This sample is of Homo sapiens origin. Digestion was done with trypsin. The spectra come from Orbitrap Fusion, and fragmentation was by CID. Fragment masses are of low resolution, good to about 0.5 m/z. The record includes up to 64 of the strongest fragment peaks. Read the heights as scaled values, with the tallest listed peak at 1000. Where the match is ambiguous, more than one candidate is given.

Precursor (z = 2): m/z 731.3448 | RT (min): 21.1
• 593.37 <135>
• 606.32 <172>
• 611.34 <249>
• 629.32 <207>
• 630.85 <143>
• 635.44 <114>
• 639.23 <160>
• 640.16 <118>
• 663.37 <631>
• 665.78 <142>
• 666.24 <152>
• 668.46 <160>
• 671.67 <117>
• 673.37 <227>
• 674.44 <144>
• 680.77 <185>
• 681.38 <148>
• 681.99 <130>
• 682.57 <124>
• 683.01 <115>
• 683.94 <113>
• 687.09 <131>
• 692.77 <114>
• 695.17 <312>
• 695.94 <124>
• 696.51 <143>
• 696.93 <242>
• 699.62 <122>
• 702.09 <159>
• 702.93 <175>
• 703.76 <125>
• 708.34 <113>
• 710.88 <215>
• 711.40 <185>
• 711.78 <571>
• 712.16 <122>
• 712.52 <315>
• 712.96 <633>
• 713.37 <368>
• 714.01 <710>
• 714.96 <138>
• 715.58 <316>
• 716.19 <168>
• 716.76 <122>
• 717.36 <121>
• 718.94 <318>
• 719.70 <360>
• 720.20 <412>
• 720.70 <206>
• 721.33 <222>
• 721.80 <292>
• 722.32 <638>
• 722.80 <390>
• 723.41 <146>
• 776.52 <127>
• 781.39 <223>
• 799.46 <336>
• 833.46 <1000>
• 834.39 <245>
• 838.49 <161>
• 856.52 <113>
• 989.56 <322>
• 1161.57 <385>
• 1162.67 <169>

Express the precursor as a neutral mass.
Computed: 1460.675 Da. Method: (m/z − 1.00728) × 2.

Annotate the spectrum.
y6 (606.32); y7 +G (663.37); y8 +I (776.52); y9 +G (833.46); y11 +GV (989.56); y13 +GD (1161.57); y14²⁺ +V (630.85); y16²⁺ +GS (702.93); b8 (629.32); b10 +GI (799.46); b11 +G (856.52); b8-H2O (611.34); b10-H2O (781.39); b11-H2O (838.49); parent-H2O²⁺ (722.32); y9 iso1 (834.39); y13 iso1 (1162.67)

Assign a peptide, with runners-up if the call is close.
GGSVGDGVGIGGESADK (near certain, 99%)

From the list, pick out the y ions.
y6, y7, y8, y9, y11, y13, y14 and y16.

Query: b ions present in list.
b8, b10 and b11.

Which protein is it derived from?
Microprocessor complex subunit DGCR8 (DGCR8, Q8WYQ5), residues 165 to 181.